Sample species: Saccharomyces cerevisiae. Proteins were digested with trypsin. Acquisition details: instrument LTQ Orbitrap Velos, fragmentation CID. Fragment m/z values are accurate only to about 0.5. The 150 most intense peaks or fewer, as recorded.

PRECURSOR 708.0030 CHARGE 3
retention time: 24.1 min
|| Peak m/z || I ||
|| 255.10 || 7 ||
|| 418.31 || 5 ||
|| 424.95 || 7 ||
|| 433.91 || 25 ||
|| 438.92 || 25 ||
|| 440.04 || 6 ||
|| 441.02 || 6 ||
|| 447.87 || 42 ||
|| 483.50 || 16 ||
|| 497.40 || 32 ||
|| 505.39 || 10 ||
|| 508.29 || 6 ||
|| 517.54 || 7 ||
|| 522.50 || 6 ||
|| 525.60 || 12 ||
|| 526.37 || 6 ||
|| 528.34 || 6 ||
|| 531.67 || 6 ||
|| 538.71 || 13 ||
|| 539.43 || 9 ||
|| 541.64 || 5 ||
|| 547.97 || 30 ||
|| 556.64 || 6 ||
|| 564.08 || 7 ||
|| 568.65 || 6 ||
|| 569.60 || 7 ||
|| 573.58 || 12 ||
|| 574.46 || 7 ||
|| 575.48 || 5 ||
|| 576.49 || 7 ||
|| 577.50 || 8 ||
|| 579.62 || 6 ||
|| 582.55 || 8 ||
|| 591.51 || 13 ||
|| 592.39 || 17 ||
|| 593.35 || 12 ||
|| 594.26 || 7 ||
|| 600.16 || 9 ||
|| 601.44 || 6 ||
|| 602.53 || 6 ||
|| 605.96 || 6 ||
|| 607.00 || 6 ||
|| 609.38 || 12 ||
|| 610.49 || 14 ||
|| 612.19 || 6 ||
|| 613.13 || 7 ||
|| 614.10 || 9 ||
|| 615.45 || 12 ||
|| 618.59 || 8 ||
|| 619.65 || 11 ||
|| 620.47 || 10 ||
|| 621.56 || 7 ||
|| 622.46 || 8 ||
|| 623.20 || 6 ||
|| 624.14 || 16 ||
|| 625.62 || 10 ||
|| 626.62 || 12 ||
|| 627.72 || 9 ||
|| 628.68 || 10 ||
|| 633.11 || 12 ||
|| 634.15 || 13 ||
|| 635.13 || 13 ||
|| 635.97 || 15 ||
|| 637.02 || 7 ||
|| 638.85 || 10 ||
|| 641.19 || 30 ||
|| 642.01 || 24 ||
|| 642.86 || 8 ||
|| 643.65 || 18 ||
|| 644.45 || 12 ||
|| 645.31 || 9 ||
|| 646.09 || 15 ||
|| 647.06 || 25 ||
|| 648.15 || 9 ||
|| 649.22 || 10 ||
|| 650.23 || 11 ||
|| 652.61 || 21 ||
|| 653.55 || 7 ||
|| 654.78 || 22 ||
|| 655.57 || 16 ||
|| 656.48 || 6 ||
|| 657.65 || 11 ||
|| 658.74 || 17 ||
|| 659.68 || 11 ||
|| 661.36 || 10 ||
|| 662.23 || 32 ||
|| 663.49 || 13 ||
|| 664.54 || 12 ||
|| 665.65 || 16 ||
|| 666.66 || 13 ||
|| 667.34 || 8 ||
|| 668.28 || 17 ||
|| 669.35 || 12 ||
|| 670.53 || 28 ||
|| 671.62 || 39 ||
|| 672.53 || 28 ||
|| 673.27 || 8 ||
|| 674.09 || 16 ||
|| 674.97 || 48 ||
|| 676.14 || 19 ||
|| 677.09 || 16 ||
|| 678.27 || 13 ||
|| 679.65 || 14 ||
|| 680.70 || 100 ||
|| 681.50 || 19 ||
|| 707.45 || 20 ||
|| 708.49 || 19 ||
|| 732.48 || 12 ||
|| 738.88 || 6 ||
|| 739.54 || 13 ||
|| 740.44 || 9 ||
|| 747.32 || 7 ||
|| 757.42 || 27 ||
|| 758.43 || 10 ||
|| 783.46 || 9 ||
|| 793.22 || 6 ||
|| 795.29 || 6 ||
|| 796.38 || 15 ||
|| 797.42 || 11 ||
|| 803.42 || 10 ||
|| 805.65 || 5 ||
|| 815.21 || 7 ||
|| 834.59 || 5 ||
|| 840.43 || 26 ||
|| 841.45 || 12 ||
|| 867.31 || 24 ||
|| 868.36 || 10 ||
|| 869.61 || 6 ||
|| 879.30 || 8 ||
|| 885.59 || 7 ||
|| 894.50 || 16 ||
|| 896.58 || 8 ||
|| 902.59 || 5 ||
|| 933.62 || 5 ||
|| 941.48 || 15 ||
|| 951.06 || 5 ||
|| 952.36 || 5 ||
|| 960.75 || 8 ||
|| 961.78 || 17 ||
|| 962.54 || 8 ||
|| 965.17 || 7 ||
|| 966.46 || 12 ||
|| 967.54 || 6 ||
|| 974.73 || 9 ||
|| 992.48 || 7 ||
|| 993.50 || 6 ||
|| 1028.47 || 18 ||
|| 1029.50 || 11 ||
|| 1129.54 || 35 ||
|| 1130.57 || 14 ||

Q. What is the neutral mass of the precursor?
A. That works out to 2120.987 Da: (m/z − 1.00728) × 3.

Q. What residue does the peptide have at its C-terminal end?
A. Arginine (R)

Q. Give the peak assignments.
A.
609.38 y5
840.43 y8 +GSS
941.48 y9 +T
1028.47 y10 +S
1129.54 y11 +T
894.50 b8
447.87 b8^2
497.40 b9^2 +V
547.97 b10^2 +T
591.51 b11^2 +S
670.53 b13^2 or b6
757.42 b7 or b15^2
783.46 y7 or y15^2
974.73 b19^2 or y19-H2O^2
841.45 y8 13C
1029.50 y10 13C
1130.57 y11 13C

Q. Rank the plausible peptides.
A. RSQQGLSHVTSTGSSSSMER
Estimated confidence: secure, 99%

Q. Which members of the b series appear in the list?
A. b8, b9, b10 and b11.

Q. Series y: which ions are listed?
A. y5, y8, y9, y10 and y11.

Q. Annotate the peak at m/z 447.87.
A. Peak at m/z 447.87, assigned b8^2: the first 8 residues (RSQQGLSH), charge 2+.

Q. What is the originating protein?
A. Cell wall assembly regulator SMI1 (SMI1, P32566), residues 187 to 206.